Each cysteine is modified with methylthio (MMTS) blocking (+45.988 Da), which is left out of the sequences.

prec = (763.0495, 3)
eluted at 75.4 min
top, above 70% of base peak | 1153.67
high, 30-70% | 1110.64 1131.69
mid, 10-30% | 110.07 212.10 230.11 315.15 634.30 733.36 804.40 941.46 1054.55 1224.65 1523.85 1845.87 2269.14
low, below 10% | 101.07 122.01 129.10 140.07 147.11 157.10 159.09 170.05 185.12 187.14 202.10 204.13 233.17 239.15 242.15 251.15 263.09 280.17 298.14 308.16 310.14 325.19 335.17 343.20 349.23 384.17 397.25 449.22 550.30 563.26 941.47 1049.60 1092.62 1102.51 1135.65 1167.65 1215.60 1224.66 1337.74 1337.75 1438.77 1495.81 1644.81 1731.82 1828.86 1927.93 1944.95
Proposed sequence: QTIVNSCGTIGLLHAVANNMGK - 99%
Mass error: -0.7 ppm; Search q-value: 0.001; Measured neutral mass: 2286.127 Da; Order taken from the database: Q1-T2, M20-G21
Fragment matches: 941.46 -> y9, 1845.87 -> y18, 804.40 -> y8, 212.10 -> b2-H2O, 733.36 -> y7, 230.11 -> b2, 1054.55 -> y10, 110.07 -> Imm-H, 634.30 -> y6, 325.19 -> b3-H2O, 1644.81 -> y16, 1828.86 -> y18-NH3, 1495.81 -> y15, 1944.95 -> y19, 1731.82 -> y17, 1102.51 -> b11-H2O, 147.11 -> y1, 343.20 -> b3, 101.07 -> a1, 1224.66 -> y12, 1927.93 -> y19-NH3, 1215.60 -> b12-H2O, 563.26 -> y5, 1167.65 -> y11, 335.17 -> y3, 1438.77 -> y14, 1337.74 -> y13, 449.22 -> y4, 242.15 -> int(AVA)

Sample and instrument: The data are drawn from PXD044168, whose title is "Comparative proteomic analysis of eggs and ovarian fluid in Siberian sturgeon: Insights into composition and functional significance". Sample source (organism): Acipenser baerii. The digest was prepared with trypsin. Instrument: Orbitrap Exploris 480.